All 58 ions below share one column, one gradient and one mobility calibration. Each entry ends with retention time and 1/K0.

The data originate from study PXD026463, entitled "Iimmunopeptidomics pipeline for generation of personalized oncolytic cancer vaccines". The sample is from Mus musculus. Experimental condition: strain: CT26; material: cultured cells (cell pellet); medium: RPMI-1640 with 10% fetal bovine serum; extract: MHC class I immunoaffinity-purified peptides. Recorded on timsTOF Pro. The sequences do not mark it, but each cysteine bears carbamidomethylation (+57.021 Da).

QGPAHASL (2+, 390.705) RT 8.5 min; 1/K0 = 0.760
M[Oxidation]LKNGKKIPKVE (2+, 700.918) RT 3.5 min; 1/K0 = 1.012
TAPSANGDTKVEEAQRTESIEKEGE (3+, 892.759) RT 12.0 min; 1/K0 = 1.112
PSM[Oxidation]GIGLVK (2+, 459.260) RT 16.1 min; 1/K0 = 0.816
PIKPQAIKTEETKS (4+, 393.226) RT 10.4 min; 1/K0 = 0.793
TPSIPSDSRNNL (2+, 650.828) RT 14.5 min; 1/K0 = 0.968
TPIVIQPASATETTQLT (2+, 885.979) RT 23.3 min; 1/K0 = 1.130
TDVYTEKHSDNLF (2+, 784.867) RT 16.4 min; 1/K0 = 1.088
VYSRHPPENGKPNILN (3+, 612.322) RT 11.0 min; 1/K0 = 0.950
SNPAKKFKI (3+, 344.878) RT 8.5 min; 1/K0 = 0.707
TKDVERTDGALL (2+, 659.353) RT 13.3 min; 1/K0 = 0.998
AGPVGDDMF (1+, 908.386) RT 22.1 min; 1/K0 = 1.115
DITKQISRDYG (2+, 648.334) RT 14.1 min; 1/K0 = 0.983
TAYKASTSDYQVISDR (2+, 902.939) RT 13.8 min; 1/K0 = 1.166
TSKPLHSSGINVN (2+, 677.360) RT 10.2 min; 1/K0 = 0.989
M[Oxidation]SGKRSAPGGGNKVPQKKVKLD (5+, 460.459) RT 3.4 min; 1/K0 = 0.820
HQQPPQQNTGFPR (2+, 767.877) RT 10.1 min; 1/K0 = 1.029
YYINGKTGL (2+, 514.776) RT 15.5 min; 1/K0 = 0.875
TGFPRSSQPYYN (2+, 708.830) RT 14.4 min; 1/K0 = 1.001
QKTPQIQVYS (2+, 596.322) RT 15.6 min; 1/K0 = 0.937
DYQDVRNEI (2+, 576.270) RT 17.2 min; 1/K0 = 0.894
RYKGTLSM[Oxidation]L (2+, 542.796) RT 11.4 min; 1/K0 = 0.947
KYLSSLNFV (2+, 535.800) RT 22.2 min; 1/K0 = 0.878
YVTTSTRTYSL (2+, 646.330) RT 15.3 min; 1/K0 = 0.978
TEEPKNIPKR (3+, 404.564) RT 3.2 min; 1/K0 = 0.757
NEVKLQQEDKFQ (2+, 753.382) RT 14.7 min; 1/K0 = 1.052
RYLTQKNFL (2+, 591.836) RT 14.9 min; 1/K0 = 0.958
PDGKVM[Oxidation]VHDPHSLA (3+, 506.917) RT 13.4 min; 1/K0 = 0.824
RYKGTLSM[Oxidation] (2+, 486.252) RT 11.4 min; 1/K0 = 0.867
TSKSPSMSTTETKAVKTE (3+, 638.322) RT 9.6 min; 1/K0 = 0.957
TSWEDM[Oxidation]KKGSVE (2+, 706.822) RT 10.2 min; 1/K0 = 1.010
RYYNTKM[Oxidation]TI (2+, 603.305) RT 10.0 min; 1/K0 = 0.931
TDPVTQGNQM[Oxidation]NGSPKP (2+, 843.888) RT 10.9 min; 1/K0 = 1.092
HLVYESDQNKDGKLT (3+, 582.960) RT 10.9 min; 1/K0 = 0.906
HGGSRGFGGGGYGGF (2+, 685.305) RT 13.9 min; 1/K0 = 0.979
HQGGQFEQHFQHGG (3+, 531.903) RT 9.5 min; 1/K0 = 0.828
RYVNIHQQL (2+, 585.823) RT 12.2 min; 1/K0 = 0.960
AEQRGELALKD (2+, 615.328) RT 10.6 min; 1/K0 = 0.951
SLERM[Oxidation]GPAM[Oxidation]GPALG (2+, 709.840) RT 14.0 min; 1/K0 = 1.012
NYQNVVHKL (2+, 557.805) RT 12.0 min; 1/K0 = 0.926
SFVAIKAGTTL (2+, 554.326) RT 20.0 min; 1/K0 = 0.895
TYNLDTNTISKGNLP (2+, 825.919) RT 19.8 min; 1/K0 = 1.091
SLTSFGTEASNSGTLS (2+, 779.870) RT 20.7 min; 1/K0 = 1.051
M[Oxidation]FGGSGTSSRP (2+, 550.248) RT 9.6 min; 1/K0 = 0.876
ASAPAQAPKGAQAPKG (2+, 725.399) RT 9.2 min; 1/K0 = 1.075
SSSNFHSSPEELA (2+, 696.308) RT 13.9 min; 1/K0 = 0.979
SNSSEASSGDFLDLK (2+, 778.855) RT 19.8 min; 1/K0 = 1.036
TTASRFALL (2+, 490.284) RT 20.3 min; 1/K0 = 0.843
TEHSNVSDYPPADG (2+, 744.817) RT 11.8 min; 1/K0 = 1.037
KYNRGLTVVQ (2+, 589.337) RT 10.9 min; 1/K0 = 0.943
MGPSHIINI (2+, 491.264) RT 19.7 min; 1/K0 = 0.848
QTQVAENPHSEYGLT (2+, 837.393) RT 14.4 min; 1/K0 = 1.096
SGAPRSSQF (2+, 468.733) RT 8.9 min; 1/K0 = 0.799
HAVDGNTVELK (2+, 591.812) RT 10.7 min; 1/K0 = 0.948
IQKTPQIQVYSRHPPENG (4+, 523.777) RT 12.4 min; 1/K0 = 0.844
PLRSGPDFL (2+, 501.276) RT 20.6 min; 1/K0 = 0.842
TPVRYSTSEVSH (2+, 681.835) RT 10.3 min; 1/K0 = 1.006
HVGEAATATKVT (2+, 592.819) RT 9.0 min; 1/K0 = 0.921